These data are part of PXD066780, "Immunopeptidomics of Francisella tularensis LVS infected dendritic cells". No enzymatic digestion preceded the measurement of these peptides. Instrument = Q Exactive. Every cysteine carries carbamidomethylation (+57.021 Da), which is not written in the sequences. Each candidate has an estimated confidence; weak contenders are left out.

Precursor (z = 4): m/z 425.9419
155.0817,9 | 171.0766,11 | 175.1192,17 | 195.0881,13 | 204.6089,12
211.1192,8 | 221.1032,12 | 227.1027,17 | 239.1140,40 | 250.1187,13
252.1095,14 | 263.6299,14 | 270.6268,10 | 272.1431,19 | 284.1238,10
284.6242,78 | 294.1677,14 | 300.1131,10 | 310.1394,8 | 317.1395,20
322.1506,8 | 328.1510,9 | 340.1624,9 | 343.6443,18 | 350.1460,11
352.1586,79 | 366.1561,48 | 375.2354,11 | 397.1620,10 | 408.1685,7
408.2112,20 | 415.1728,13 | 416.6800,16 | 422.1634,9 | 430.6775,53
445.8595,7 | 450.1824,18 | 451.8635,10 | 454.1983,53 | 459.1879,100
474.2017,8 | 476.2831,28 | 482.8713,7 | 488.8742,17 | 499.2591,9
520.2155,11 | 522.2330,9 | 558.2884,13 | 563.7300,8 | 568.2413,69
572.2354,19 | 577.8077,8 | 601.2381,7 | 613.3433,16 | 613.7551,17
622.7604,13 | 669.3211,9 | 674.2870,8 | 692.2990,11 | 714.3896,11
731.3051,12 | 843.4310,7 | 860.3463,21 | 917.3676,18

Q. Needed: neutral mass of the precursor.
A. That works out to 1699.738 Da: (m/z − 1.00728) × 4.

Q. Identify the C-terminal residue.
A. It is leucine or isoleucine (L/I).

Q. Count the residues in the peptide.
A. 14 residues in total.

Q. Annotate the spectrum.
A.
m/z 558.2884: y5
m/z 317.1395: b2 +CR
m/z 454.1983: b3 +H
m/z 568.2413: b4 +N
m/z 284.6242: b4^2
m/z 731.3051: b5 +Y
m/z 366.1561: b5^2
m/z 860.3463: b6 +E
m/z 430.6775: b6^2
m/z 917.3676: b7 +G
m/z 459.1879: b7^2
m/z 572.2354: b9^2 +PE
m/z 622.7604: b10^2 +T
m/z 669.3211: y6-H2O
m/z 300.1131: b2-NH3
m/z 422.1634: b6-NH3^2
m/z 450.1824: b7-H2O^2
m/z 613.7551: b10-H2O^2
m/z 155.0817: internal GP
m/z 211.1192: internal TH-CO
m/z 221.1032: internal TH-H2O
m/z 227.1027: internal PE
m/z 239.1140: internal TH
m/z 252.1095: internal HN
m/z 284.1238: internal EGP
m/z 294.1677: internal RH
m/z 310.1394: internal PET-H2O
m/z 322.1506: internal THT-H2O
m/z 328.1510: internal PET
m/z 340.1624: internal THT
m/z 408.2112: internal RHN
m/z 415.1728: internal HNY

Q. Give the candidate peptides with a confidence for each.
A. CRHNYEGPETHTSL
Certainty: 99%